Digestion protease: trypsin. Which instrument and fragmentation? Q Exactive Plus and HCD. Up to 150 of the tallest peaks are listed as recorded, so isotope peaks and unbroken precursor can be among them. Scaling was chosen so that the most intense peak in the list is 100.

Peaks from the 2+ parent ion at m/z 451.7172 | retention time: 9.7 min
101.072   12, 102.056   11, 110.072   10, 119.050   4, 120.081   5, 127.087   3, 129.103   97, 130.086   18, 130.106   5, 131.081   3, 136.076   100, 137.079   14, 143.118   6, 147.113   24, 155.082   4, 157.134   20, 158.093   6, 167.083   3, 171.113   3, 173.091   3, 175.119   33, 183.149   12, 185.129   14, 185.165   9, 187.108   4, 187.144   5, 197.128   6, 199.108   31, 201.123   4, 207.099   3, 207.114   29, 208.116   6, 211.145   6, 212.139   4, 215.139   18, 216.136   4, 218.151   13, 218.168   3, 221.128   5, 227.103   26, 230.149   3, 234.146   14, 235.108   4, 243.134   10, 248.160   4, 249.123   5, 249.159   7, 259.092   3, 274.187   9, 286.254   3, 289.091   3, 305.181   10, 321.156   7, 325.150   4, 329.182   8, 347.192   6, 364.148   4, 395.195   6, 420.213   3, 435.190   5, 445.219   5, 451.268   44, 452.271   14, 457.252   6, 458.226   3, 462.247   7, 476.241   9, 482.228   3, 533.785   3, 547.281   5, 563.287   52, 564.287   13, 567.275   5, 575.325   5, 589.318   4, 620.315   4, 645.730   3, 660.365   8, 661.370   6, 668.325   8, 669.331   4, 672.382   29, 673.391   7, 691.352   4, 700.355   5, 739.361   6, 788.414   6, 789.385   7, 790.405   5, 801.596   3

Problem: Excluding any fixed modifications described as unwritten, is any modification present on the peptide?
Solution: No modifications to list.

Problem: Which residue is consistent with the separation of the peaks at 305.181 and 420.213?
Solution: Measured gap 115.032 versus residue mass 115.027: a match to aspartate (D).

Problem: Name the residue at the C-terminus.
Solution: Lysine (K).

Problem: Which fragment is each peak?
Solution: 120.081: Imm-F; 129.103: y1-H2O; 130.086: y1-NH3; 130.106: y1-H2O isotope; 136.076: Imm-Y; 137.079: Imm-Y isotope; 147.113: y1; 207.114: a2; 208.116: a2 isotope; 216.136: y2-H2O; 234.146: y2; 235.108: b2; 305.181: y3; 364.148: internal TFD; 420.213: y4; 435.190: internal ATFD; 567.275: y5; 668.325: y6; 669.331: y6 isotope; 739.361: y7

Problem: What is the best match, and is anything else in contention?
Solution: YATFDASK, 99%

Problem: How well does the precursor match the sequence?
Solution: Calculated m/z 451.7164 implies an error of +1.9 ppm.

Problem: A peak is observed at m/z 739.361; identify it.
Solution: The peak at m/z 739.361 is y7: the last 7 residues (ATFDASK), charge 1+.